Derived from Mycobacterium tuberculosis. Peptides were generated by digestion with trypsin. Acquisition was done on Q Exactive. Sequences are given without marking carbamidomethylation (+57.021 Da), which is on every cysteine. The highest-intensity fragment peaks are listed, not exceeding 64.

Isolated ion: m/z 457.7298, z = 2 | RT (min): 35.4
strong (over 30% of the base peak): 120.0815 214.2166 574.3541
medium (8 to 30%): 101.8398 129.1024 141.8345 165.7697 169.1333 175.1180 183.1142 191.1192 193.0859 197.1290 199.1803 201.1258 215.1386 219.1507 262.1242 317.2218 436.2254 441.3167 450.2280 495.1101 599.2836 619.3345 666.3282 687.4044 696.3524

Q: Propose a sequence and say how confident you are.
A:
1) FAPYNFR: fairly high, 95%

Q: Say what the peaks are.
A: 120.0815 Imm-F; 175.1180 y1; 696.3524 y5; 599.2836 y4; 191.1192 a2; 436.2254 y3

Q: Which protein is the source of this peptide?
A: Putative fatty-acid--CoA ligase FadD21 (fadD21, P9WQ49), residues 314 to 320.

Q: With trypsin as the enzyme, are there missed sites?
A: No site was missed.

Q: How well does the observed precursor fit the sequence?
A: Using the theoretical m/z of 457.7296, one obtains an error of +0.4 ppm.